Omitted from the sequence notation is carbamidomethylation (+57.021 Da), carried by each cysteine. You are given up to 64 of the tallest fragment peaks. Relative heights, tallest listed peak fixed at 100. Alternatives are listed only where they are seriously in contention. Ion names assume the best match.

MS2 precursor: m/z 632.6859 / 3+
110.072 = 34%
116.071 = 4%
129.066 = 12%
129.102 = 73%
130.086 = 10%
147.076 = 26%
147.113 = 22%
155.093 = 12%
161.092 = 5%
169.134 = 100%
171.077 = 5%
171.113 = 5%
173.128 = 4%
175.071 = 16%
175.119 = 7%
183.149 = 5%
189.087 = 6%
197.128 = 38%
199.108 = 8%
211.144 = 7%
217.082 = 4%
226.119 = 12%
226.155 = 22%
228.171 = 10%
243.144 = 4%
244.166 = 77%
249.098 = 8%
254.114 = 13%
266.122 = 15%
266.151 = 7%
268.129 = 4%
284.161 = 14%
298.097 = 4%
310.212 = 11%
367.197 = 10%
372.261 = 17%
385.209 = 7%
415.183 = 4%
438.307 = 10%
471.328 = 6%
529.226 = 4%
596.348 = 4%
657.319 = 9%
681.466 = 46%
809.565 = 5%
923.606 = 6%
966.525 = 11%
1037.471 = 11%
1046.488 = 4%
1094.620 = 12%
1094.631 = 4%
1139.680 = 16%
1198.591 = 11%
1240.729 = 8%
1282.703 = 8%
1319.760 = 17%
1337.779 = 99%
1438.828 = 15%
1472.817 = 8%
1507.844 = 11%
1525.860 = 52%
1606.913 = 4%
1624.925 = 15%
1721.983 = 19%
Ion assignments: y1 +K = 147.11, y2 +P = 244.17, y3 +K = 372.26, y4 +V = 471.33, y6 +PI = 681.47, y7 +K = 809.57, y8 +N = 923.61, y10 +SE = 1139.68, y11 +T = 1240.73, y12 +P = 1337.78, y13 +T = 1438.83, y14 +S = 1525.86, y15 +V = 1624.93, y16 +P = 1721.98, b2 +SS = 175.07, y1-H2O = 129.10, y1-NH3 = 130.09, y2-H2O = 226.16, y12-H2O = 1319.76, y14-H2O = 1507.84, y15-H2O = 1606.91, b3-H2O = 254.11, a2 = 147.08, internal-ST-CO = 161.09, internal-PV-CO = 169.13, internal-ST-H2O = 171.08, internal-TP-CO = 171.11, internal-PI-CO = 183.15, internal-ST = 189.09, internal-PV = 197.13, internal-TP = 199.11, internal-PI = 211.14, internal-SE = 217.08, internal-VK = 228.17, internal-NK = 243.14, internal-SPV-H2O = 266.15, internal-SPV = 284.16, internal-PIV = 310.21, internal-PVST = 385.21, internal-PTSE = 415.18, internal-KPIV = 438.31, internal-PTSEN = 529.23, internal-PTSENK = 657.32
First choice: SSPVSTPTSENKPIVKPK
Match probability: 99%
Chemical formula: C83H142N22O28 | Monoisotopic mass: 1895.0364 Da | Precursor error: -0.3 ppm | Backbone bonds with an ion: 14 of 17 | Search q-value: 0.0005 | Precursor neutral mass: 1895.036 Da

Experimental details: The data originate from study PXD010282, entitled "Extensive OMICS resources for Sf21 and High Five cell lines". Organisms in this study: Spodoptera frugiperda and Trichoplusia ni. Recorded for this sample: strain: Sf21; material: cells; extract: tryptic peptides, high pH reversed-phase prefractionated; method: MaxQuant Andromeda peak list, HCD FTMS. The digest was prepared with trypsin. Fragments with a clear isotope pattern were recalculated as singly charged ions.